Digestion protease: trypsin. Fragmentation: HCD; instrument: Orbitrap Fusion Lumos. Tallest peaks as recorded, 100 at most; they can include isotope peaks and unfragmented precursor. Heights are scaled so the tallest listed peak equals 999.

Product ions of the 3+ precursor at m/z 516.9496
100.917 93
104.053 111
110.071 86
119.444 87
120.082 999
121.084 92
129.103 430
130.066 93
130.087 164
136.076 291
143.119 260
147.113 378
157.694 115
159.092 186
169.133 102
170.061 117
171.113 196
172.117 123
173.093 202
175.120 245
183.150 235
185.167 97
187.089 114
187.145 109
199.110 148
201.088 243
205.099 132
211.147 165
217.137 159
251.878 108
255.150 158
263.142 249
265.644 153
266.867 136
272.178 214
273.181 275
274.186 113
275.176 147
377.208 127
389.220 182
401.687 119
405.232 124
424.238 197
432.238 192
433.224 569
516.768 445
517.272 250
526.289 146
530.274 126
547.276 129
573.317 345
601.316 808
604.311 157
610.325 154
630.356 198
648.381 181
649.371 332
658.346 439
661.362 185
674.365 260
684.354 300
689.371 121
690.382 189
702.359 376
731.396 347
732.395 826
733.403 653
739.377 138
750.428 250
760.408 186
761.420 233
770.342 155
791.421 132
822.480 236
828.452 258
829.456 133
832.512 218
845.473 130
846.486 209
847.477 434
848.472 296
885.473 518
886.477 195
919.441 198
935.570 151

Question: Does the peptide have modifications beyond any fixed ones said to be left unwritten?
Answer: Yes, modified as follows: deamidation on Q3.

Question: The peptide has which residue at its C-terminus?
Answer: Lysine, symbol K.

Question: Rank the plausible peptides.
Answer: RFQ[+0.9840]PATPTFLNAGK
ID confidence: 0.98

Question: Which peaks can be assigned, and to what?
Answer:
120.082 imm F
121.084 imm F iso1
129.103 y(1)-H2O
130.087 y(1)-NH3
147.113 y(1)
265.644 b(4)++
275.176 y(3)
389.220 y(4)
405.232 a(3)
424.238 y(8)++
433.224 b(3)
530.274 b(4)
573.317 a(5)
601.316 b(5)
649.371 y(6)
674.365 a(6)
684.354 b(6)-H2O
702.359 b(6)
732.395 y(7)-H2O
733.403 y(7)-H2O iso1
750.428 y(7)
847.477 y(8)

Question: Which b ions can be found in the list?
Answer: b3, b4, b5 and b6.

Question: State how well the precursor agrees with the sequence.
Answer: The error is +11.2 ppm relative to the theoretical m/z of 516.9438.